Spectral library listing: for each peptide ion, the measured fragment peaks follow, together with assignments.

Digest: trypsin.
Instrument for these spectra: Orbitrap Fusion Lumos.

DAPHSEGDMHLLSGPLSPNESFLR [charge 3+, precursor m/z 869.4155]
110.071; 62 H immonium,
159.076; 5 a2,
166.061; 5,
175.119; 8 y1,
178.212; 3,
183.149; 5,
207.124; 8 PH-CO internal,
235.119; 18 PH internal,
244.166; 4,
252.170; 7,
269.105; 6 MH internal,
341.144; 3 PNE internal,
382.192; 6 MHL internal,
393.186; 3 a4,
421.180; 8 b4,
437.166; 4,
488.718; 3,
508.219; 4 b5,
522.303; 13 y4,
526.201; 5,
623.240; 10 PHSEGD internal,
629.238; 4,
657.227; 9,
754.282; 13,
765.395; 4 y6,
770.307; 5,
794.288; 7,
809.303; 24 b8,
845.416; 5 y7-NH3,
862.443; 55 y7,
863.343; 12,
883.398; 4,
891.339; 39,
907.374; 7,
912.355; 5 a9,
922.326; 5 b9-H2O,
940.343; 59 b9,
949.473; 34 y8,
962.378; 5,
1004.422; 15,
1031.394; 8,
1049.408; 36 a10,
1059.385; 8 b10-H2O,
1062.553; 11 y9,
1077.404; 84 b10,
1117.496; 3,
1159.608; 51 y10,
1162.492; 10 a11,
1162.538; 4,
1186.527; 6,
1190.485; 27 b11,
1198.612; 5 y11-H2O,
1216.629; 60 y11,
1285.647; 9 y12-H2O,
1303.661; 100 y12,
1372.601; 6 b13-H2O,
1398.713; 4,
1416.743; 56 y13,
1429.611; 4 b14-H2O,
1486.773; 6,
1529.846; 8,
1530.821; 6,
1737.928; 10,
2186.034; 7 y20
Confidence: confident

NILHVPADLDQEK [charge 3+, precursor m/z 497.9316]
110.071; 15 H immonium,
120.081; 3,
129.102; 4 y1-H2O,
130.086; 3 y1-NH3,
141.102; 9 PA-CO internal,
147.112; 5 y1,
155.118; 8,
166.061; 5,
169.097; 3 PA internal,
183.113; 8,
200.139; 51 a2,
201.123; 7 DL-CO internal,
209.139; 8 HV-CO internal,
223.155; 5 LH-CO internal,
228.134; 7 b2,
229.118; 3 DL internal,
234.123; 8,
237.134; 9 HV internal,
244.092; 5 DQ internal,
251.150; 48 LH internal,
258.144; 7 y2-H2O,
261.134; 3,
276.155; 6 y2,
284.124; 7 PAD internal,
332.209; 2,
341.219; 2 b3,
350.218; 36 LHV internal,
360.202; 2,
364.234; 6 ILH internal,
373.136; 3 DQE internal,
374.219; 9,
385.220; 3,
386.202; 7 y3-H2O,
387.187; 14 y3-NH3,
404.214; 12 y3,
419.239; 8,
444.223; 12,
450.282; 4 a4,
461.249; 5 b4-NH3,
473.286; 4,
478.276; 21 b4,
502.216; 3 y4-NH3,
512.235; 6 PADLD internal,
518.308; 19,
519.240; 47 y4,
543.292; 18,
549.349; 3 a5,
553.277; 4,
560.319; 6 b5-NH3,
577.345; 19 b5,
632.324; 39 y5,
686.396; 2,
729.339; 3 y6-H2O,
730.331; 2 y6-NH3,
747.350; 37 y6,
769.334; 5,
801.422; 4,
818.387; 19 y7,
826.407; 7,
860.458; 4 b8,
897.426; 7 y8-H2O,
915.440; 100 y8,
1014.507; 19 y9,
1151.564; 3 y10
Confidence: confident

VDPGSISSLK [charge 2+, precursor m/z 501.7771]
120.080; 2,
127.087; 1 PG-CO internal,
129.102; 5 y1-H2O,
130.086; 2 y1-NH3,
143.118; 1,
147.112; 6 y1,
155.081; 4 PG internal,
169.097; 6,
185.092; 1,
187.107; 10 a2,
215.102; 8 b2,
242.113; 3 PGS internal,
260.197; 2 y2,
327.201; 2,
337.186; 1,
347.227; 2 y3,
355.196; 1 PGSI internal,
424.218; 2,
434.260; 6 y4,
442.230; 1 PGSIS internal,
452.247; 1 y9^2,
484.319; 1,
493.238; 2,
511.249; 2,
529.259; 1 PGSISS internal,
547.345; 3 y5,
614.348; 1,
624.337; 2,
634.375; 9 y6,
660.357; 2,
673.385; 2 y7-H2O,
691.397; 29 y7,
770.439; 9 y8-H2O,
788.449; 100 y8,
903.475; 3 y9,
1002.515; 1
Confidence: confident

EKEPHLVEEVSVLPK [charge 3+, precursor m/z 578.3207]
102.055; 8 a1,
110.071; 8 H immonium,
129.102; 40 y1-H2O,
130.087; 5 y1-NH3,
136.076; 17,
147.113; 16 y1,
185.165; 6,
207.111; 26,
222.123; 5,
226.155; 17 y2-H2O,
235.116; 12,
240.134; 16 b2-H2O,
244.165; 100 y2,
251.149; 5 HL internal,
252.109; 10,
311.151; 6 b5^2,
343.234; 24,
351.166; 5,
357.249; 21 y3,
358.160; 6 VEE internal,
364.154; 8,
369.175; 10 b3-H2O,
387.186; 7 b3,
427.182; 5,
479.280; 7,
526.250; 13,
543.350; 25 y5,
546.291; 9,
548.312; 5 y10-NH3^2,
575.293; 24,
576.313; 5 PHLVE internal,
603.288; 53 b5-H2O,
621.302; 20 b5,
639.330; 9,
642.419; 14 y6,
659.383; 10,
661.402; 7,
673.882; 10 y12^2,
688.376; 12,
706.388; 8,
716.372; 34 b6-H2O,
771.462; 15 y7,
774.492; 12,
787.441; 12,
791.416; 7,
792.422; 12,
815.439; 14 b7-H2O,
900.503; 34 y8,
903.451; 5,
905.527; 16,
920.465; 7,
921.461; 17,
944.483; 16 b8-H2O,
999.569; 25 y9,
1073.524; 31 b9-H2O,
1112.653; 10 y10,
1172.597; 11 b10-H2O,
1241.605; 5,
1242.620; 5,
1249.712; 13 y11,
1259.622; 27 b11-H2O,
1358.698; 9 b12-H2O,
1457.800; 9 y13-H2O,
1714.938; 19
Confidence: confident